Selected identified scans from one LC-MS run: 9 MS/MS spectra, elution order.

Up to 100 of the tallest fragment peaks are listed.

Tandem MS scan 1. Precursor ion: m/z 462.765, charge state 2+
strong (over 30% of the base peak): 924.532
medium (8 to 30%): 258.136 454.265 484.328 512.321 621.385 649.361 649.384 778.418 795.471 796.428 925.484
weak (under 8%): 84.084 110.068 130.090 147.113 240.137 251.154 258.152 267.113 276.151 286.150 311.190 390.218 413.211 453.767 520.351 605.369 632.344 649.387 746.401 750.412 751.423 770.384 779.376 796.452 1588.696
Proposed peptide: ERLIHEK
Reliability: 95%
Alternative assignments: none found
Modifications: none; Calculated monoisotopic mass: 923.5189 Da; Matched intensity: 37%; Bonds covered: 5 of 6; Neutral mass: 923.515 Da; Residues the ladder does not order: none
Explained peaks: 147.113 is y1, 276.151 is y2, 413.211 is y3, 795.471 is y6, 286.150 is b2, 512.321 is b4, 649.384 is b5, 778.418 is b6, 311.190 is y5-H2O^2, 632.344 is b5-NH3, 258.152 is a2, 621.385 is a5, 453.767 is parent-H2O^2, 454.265 is parent-H2O^2 13C

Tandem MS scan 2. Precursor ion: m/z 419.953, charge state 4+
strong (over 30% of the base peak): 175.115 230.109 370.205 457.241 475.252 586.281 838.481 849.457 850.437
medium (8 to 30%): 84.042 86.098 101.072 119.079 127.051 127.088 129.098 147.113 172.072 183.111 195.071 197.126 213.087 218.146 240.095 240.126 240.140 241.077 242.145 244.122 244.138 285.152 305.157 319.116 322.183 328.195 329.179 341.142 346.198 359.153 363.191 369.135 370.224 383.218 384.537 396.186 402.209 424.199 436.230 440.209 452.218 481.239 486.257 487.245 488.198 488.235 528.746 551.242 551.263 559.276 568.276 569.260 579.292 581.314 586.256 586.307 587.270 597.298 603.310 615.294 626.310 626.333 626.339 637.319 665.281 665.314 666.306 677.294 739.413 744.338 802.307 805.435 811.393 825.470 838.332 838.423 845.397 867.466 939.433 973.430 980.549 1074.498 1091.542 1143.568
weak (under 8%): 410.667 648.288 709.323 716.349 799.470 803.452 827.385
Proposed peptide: EQESIKEETQEQAK
Reliability: 99%
Alternative assignments: none found
Modifications: none; Calculated monoisotopic mass: 1675.7901 Da; Matched intensity: 27%; Bonds covered: 5 of 13; Protein match: Poly E-rich protein (HG562_01865, A0AAE7P663); Neutral mass: 1675.783 Da; Residues the ladder does not order: E1-I5, K6-T9, Q12-A13
Explained peaks: 147.113 is y1, 475.252 is y4, 603.310 is y5, 587.270 is b5, 1074.498 is b9, 666.306 is b11^2, 329.179 is y3-NH3, 457.241 is y4-H2O, 586.281 is y5-NH3, 637.319 is y11-NH3^2, 240.095 is b2-H2O, 569.260 is b5-H2O, 827.385 is b7-NH3, 528.746 is b9-H2O^2, 359.153 is a3, 559.276 is a5, 488.198 is internal EETQ, 488.235 is internal KEET, 86.098 is immonium L/I, 101.072 is immonium Q

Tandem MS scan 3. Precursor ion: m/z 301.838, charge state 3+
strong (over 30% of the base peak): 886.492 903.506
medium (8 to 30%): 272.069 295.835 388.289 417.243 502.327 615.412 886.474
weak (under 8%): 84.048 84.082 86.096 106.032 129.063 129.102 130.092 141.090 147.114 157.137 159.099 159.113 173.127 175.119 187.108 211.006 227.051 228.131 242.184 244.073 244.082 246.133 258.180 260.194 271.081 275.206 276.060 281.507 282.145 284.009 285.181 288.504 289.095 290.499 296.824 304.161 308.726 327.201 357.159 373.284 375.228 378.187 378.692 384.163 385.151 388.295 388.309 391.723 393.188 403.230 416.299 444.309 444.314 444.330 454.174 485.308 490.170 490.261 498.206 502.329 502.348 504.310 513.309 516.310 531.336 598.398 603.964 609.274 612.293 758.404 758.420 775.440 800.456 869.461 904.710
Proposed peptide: QC[Carbamidomethyl]LNLKK
Reliability: 99%
Alternative assignments: none found
Modifications: carbamidomethylation on C2; Calculated monoisotopic mass: 902.5008 Da; Matched intensity: 47%; Bonds covered: 6 of 6; Protein match: Glucokinase (glk, Q9ZKB0); Neutral mass: 902.492 Da; Residues the ladder does not order: none
Explained peaks: 147.114 is y1, 275.206 is y2, 388.289 is y3, 502.329 is y4, 615.412 is y5, 775.440 is y6, 289.095 is b2, 129.102 is y1-H2O, 258.180 is y2-NH3, 485.308 is y4-NH3, 598.398 is y5-NH3, 758.420 is y6-NH3, 271.081 is b2-H2O, 272.069 is b2-NH3, 384.163 is b3-H2O, 385.151 is b3-NH3, 498.206 is b4-H2O, 612.293 is b5-NH3, 295.835 is parent-H2O^3, 903.506 is parent, 86.096 is immonium L/I

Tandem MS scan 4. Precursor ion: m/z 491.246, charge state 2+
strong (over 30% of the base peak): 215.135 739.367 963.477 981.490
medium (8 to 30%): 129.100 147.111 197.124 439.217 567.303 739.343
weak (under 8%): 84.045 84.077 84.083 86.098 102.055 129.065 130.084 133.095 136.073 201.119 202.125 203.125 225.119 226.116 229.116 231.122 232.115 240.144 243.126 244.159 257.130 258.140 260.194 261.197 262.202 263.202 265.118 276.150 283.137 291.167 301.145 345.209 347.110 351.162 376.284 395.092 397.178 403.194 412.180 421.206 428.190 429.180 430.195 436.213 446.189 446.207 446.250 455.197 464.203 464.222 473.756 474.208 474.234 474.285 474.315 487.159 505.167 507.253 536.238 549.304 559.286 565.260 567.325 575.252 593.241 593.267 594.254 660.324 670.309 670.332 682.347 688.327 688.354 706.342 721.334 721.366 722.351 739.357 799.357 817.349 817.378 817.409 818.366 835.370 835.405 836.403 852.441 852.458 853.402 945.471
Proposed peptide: EIGDKYEK
Reliability: 99%
Alternative assignments: none found
Modifications: none; Calculated monoisotopic mass: 980.4815 Da; Matched intensity: 34%; Bonds covered: 7 of 7; Neutral mass: 980.477 Da; Residues the ladder does not order: none
Explained peaks: 147.111 is y1, 276.150 is y2, 439.217 is y3, 567.303 is y4, 682.347 is y5, 739.367 is y6, 852.441 is y7, 706.342 is b6, 835.370 is b7, 129.100 is y1-H2O, 130.084 is y1-NH3, 258.140 is y2-H2O, 421.206 is y3-H2O, 549.304 is y4-H2O, 721.334 is y6-H2O, 835.405 is y7-NH3, 225.119 is b2-H2O, 397.178 is b4-H2O, 688.327 is b6-H2O, 817.378 is b7-H2O, 818.366 is b7-NH3, 102.055 is a1, 215.135 is a2, 84.045 is immonium E-H2O, 86.098 is immonium L/I, 136.073 is immonium Y

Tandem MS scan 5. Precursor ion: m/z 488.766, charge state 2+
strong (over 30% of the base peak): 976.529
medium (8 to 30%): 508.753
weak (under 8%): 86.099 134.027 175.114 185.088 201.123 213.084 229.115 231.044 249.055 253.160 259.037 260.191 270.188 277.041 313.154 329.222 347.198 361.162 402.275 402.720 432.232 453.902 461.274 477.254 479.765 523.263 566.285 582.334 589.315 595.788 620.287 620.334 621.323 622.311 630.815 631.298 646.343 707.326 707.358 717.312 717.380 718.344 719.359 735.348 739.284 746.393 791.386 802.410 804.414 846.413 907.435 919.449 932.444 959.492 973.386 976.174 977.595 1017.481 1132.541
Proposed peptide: LRSPQYGR
Reliability: 90%
Alternative assignments: none found
Modifications: none; Calculated monoisotopic mass: 975.5250 Da; Matched intensity: 47%; Bonds covered: 5 of 7; Protein match: RNA polymerase sigma factor RpoD (rpoD, P55993); Neutral mass: 975.517 Da; Residues the ladder does not order: S3-P4, Y6-G7
Explained peaks: 523.263 is y4, 707.358 is y6, 432.232 is y7^2, 270.188 is b2, 582.334 is b5, 802.410 is b7, 846.413 is y7-NH3, 479.765 is parent-H2O^2, 976.529 is parent, 86.099 is immonium L/I

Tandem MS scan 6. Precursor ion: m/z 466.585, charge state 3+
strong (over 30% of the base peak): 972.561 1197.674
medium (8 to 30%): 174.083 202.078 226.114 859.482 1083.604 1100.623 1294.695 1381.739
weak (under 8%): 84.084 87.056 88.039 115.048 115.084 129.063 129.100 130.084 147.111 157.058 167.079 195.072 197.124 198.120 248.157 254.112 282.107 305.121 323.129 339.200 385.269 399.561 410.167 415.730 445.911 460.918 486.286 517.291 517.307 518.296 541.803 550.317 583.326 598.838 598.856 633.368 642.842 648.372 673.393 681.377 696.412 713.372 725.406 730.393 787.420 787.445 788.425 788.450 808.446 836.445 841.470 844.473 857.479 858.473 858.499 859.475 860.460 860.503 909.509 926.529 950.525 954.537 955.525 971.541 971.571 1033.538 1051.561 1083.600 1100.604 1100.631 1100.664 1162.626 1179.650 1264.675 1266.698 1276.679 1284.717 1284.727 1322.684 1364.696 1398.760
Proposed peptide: NSPQLANRPTATK
Reliability: 99%
Alternative assignments: none found
Modifications: none; Calculated monoisotopic mass: 1396.7423 Da; Matched intensity: 20%; Bonds covered: 9 of 12; Neutral mass: 1396.733 Da; Residues the ladder does not order: N1-S2, P9-A11
Explained peaks: 147.111 is y1, 248.157 is y2, 517.291 is y5, 673.393 is y6, 787.445 is y7, 858.473 is y8, 971.571 is y9, 486.286 is y9^2, 550.317 is y10^2, 598.838 is y11^2, 399.561 is y11^3, 202.078 is b2, 129.100 is y1-H2O, 130.084 is y1-NH3, 954.537 is y9-NH3, 541.803 is y10-NH3^2, 1179.650 is y11-NH3, 1266.698 is y12-NH3, 282.107 is b3-NH3, 410.167 is b4-NH3, 87.056 is a1, 174.083 is a2, 460.918 is parent-NH3^3

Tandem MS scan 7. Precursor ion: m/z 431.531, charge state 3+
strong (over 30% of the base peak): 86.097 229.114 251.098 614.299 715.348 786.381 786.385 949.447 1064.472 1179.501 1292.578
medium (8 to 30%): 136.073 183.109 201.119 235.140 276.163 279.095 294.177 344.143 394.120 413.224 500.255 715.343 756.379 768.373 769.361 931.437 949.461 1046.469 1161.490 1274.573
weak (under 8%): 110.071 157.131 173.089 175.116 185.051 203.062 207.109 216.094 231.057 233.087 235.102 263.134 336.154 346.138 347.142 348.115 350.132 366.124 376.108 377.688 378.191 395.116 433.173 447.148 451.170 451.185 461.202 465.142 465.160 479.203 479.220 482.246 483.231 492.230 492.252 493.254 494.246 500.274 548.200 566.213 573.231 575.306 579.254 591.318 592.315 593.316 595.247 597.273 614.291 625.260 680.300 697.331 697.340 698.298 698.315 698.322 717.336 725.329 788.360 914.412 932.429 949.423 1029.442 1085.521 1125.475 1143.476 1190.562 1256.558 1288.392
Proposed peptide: LDDYATNSHTR
Reliability: 99%
Alternative assignments: none found
Modifications: none; Calculated monoisotopic mass: 1291.5793 Da; Matched intensity: 72%; Bonds covered: 10 of 10; Protein match: Cytotoxin associated protein A (cagA, Q14U69); Neutral mass: 1291.571 Da; Residues the ladder does not order: none
Explained peaks: 175.116 is y1, 276.163 is y2, 413.224 is y3, 500.255 is y4, 614.299 is y5, 715.348 is y6, 786.385 is y7, 949.447 is y8, 1064.472 is y9, 1179.501 is y10, 229.114 is b2, 344.143 is b3, 482.246 is y4-H2O, 483.231 is y4-NH3, 597.273 is y5-NH3, 697.340 is y6-H2O, 698.322 is y6-NH3, 768.373 is y7-H2O, 769.361 is y7-NH3, 931.437 is y8-H2O, 932.429 is y8-NH3, 1046.469 is y9-H2O, 1161.490 is y10-H2O, 1292.578 is parent, 173.089 is internal AT, 279.095 is internal DY, 336.154 is internal YAT, 350.132 is internal DYA, 394.120 is internal DDY, 465.160 is internal DDYA, 86.097 is immonium L/I, 110.071 is immonium H, 136.073 is immonium Y

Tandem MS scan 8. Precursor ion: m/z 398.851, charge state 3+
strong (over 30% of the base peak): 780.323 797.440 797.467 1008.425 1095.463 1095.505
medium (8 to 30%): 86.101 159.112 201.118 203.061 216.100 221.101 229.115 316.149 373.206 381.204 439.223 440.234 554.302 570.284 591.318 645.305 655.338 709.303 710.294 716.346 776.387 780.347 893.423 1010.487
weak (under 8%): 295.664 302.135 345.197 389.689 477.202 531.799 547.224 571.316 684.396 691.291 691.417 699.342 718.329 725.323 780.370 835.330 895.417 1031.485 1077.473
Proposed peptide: VSDLAYM[Oxidation]HDK
Reliability: 85%
Alternative assignments: something unlisted (15%)
Modifications: oxidation on M7; Calculated monoisotopic mass: 1193.5387 Da; Matched intensity: 33%; Bonds covered: 4 of 9; Neutral mass: 1193.531 Da; Residues the ladder does not order: S2-D3, Y6-K10
Explained peaks: 709.303 is y5, 780.323 is y6, 893.423 is y7, 1095.463 is y9, 302.135 is b3, 645.305 is y5-CH4SO, 691.291 is y5-H2O, 1031.485 is y9-CH4SO, 1077.473 is y9-H2O, 159.112 is a2, 316.149 is internal SDL

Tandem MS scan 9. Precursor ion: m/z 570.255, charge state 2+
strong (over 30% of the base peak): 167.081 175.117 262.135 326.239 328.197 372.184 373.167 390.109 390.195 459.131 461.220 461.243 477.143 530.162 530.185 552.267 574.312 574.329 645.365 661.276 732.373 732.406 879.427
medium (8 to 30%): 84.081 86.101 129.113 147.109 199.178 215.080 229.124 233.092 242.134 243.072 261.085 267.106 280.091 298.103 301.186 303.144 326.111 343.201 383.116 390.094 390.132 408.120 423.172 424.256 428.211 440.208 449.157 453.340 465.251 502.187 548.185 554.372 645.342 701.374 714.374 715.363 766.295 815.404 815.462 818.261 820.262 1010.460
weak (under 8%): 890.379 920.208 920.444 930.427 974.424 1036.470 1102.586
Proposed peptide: EMM[Oxidation]SAIAQDK
Reliability: 99%
Alternative assignments: none found
Modifications: oxidation on M3; Calculated monoisotopic mass: 1138.4998 Da; Matched intensity: 47%; Bonds covered: 9 of 9; Neutral mass: 1138.495 Da; Residues the ladder does not order: none
Explained peaks: 147.109 is y1, 262.135 is y2, 390.195 is y3, 461.243 is y4, 574.312 is y5, 645.365 is y6, 732.373 is y7, 879.427 is y8, 440.208 is y8^2, 1010.460 is y9, 261.085 is b2, 408.120 is b3, 372.184 is y3-H2O, 373.167 is y3-NH3, 714.374 is y7-H2O, 715.363 is y7-NH3, 390.109 is b3-H2O, 477.143 is b4-H2O, 502.187 is b5-CH4SO, 548.185 is b5-H2O, 661.276 is b6-H2O, 233.092 is a2, 428.211 is internal IAQD, 84.081 is immonium K-NH3

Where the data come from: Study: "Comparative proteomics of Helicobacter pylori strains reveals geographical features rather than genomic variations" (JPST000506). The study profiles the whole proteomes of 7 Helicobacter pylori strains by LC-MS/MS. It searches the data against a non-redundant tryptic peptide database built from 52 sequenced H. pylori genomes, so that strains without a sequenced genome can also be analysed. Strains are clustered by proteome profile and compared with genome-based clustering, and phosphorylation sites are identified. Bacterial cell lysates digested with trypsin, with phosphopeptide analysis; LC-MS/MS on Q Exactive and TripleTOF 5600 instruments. The proteins underwent trypsin digestion.